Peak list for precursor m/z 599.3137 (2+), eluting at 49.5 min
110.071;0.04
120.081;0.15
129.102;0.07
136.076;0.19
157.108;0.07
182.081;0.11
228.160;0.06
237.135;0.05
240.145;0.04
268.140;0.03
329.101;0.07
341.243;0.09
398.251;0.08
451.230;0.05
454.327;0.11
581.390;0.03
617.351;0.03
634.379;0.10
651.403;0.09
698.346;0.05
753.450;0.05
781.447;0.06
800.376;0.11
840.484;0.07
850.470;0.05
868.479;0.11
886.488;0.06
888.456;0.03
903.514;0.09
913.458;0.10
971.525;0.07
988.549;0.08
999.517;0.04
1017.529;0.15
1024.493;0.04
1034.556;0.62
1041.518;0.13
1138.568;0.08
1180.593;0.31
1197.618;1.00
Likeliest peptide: RQLPRFSMY
Confidence: very high
Next best: -
Molecular formula: C54H84N16O13S; Monoisotopic mass: 1196.6124 Da; Intensity explained: 49%; Bond coverage: 5 of 8; Protein: BBSome complex member BBS2 (BBS2, Q9BXC9); Species: Homo sapiens; Observed mass: 1196.613 Da; Order not shown by the fragments: P4-R5, F6-M8
Identified fragments: 120.081 is immonium F | 136.076 is immonium Y | 182.081 is y1 | 268.140 is b2-NH3 | 398.251 is b3 | 634.379 is b5-NH3 | 651.403 is b5 | 781.447 is b6-NH3 | 800.376 is y6 | 868.479 is b7-NH3 | 913.458 is y7 | 999.517 is b8-NH3 | 1024.493 is y8-NH3 | 1041.518 is y8 | 1197.618 is parent

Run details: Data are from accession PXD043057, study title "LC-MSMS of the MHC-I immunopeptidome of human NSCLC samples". The material is from Homo sapiens. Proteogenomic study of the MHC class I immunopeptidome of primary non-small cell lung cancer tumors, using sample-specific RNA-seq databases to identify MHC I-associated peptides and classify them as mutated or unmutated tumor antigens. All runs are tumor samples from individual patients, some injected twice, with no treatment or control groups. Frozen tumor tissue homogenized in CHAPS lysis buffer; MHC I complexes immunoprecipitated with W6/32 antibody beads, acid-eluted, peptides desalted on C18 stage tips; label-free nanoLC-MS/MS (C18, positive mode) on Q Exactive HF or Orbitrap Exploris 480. Experimental condition: material: lung tumor tissue; clinical group: non-small cell lung carcinoma; extract: MHC class I immunoprecipitation (W6/32), eluted peptides. The peptides were measured without protease digestion.